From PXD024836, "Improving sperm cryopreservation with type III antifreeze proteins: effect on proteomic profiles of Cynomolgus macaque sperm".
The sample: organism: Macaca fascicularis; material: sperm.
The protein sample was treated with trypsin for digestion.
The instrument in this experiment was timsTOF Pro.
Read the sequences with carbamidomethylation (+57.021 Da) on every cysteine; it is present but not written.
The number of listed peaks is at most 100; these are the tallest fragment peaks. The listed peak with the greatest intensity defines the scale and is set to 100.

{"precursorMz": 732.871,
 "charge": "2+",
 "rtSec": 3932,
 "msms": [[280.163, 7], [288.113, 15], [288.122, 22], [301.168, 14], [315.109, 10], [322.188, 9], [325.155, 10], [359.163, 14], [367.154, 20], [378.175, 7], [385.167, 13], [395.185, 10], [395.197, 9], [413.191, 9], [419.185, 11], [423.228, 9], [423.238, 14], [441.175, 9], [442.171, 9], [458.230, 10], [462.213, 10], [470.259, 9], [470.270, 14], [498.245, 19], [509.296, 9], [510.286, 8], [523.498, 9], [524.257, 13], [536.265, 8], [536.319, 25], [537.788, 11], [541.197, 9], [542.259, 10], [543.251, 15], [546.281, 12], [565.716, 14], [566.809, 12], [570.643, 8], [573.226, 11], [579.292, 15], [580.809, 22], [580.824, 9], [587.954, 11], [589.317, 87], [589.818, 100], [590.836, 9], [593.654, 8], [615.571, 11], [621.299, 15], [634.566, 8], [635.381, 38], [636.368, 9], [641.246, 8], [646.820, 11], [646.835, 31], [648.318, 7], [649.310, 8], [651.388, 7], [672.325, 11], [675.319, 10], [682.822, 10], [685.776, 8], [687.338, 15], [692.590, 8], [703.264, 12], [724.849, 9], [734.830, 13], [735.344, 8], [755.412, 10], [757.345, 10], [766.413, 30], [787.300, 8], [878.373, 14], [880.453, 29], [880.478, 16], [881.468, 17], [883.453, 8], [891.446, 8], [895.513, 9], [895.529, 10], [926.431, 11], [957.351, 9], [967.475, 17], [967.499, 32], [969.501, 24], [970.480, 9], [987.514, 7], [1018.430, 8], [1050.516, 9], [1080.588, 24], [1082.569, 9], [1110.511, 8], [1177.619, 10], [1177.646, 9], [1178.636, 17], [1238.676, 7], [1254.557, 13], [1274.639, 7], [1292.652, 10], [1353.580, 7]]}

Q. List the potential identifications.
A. TADPLSNMVLTFR (confidence 99%)

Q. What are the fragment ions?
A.
m/z 288.12: b3
m/z 322.19: y2
m/z 367.15: b4-H2O
m/z 385.17: b4
m/z 423.24: y3
m/z 536.32: y4
m/z 580.81: y10-NH3(2+)
m/z 589.32: y10(2+)
m/z 589.82: y10(2+) M+1
m/z 635.38: y5
m/z 646.84: y11(2+)
m/z 766.41: y6
m/z 880.48: y7
m/z 967.50: y8
m/z 1080.59: y9
m/z 1177.65: y10
m/z 1274.64: y11-H2O
m/z 1292.65: y11